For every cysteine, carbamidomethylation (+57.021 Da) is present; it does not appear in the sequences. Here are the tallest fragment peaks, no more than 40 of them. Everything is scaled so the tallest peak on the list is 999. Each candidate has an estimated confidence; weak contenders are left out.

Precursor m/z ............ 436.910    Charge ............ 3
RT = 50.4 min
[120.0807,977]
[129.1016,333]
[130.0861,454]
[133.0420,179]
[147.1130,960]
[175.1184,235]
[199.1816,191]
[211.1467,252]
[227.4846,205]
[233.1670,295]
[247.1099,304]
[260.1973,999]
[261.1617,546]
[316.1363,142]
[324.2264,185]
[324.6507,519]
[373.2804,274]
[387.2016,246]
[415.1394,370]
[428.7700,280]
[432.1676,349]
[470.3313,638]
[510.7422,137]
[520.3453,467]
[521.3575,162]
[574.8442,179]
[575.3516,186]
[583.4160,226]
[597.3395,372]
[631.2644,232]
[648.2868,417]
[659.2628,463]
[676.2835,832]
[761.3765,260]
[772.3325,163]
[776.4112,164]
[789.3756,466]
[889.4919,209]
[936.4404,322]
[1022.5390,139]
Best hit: CDRPFLFLIK
Estimated probability: 99%
Monoisotopic mass: 1307.7060 Da; Bond coverage: 7 of 9; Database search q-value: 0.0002; Protein match: Serpin domain-containing protein (LOC511695, A0A3Q1LY36); Organism: Bos taurus; Observed mass: 1307.708 Da; Residues the ladder does not order: D2-R3, P4-F5
Peaks accounted for:
- 147.1130: y1
- 260.1973: y2
- 373.2804: y3
- 520.3453: y4
- 574.8442: y9++
- 432.1676: b3
- 676.2835: b5
- 789.3756: b6
- 936.4404: b7
- 129.1016: y1-H2O
- 130.0861: y1-NH3
- 415.1394: b3-NH3
- 659.2628: b5-NH3
- 133.0420: a1
- 761.3765: a6
- 233.1670: int FL-CO
- 261.1617: int FL
- 120.0807: imm(F)

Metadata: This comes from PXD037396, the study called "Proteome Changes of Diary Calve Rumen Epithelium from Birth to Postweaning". Taxonomy: Bos taurus. Recorded for this sample: strain: Holstein; material: rumen epithelium. Proteins were cut into peptides with trypsin. Mass spectrometer: Q Exactive HF. Fragmentation method: HCD.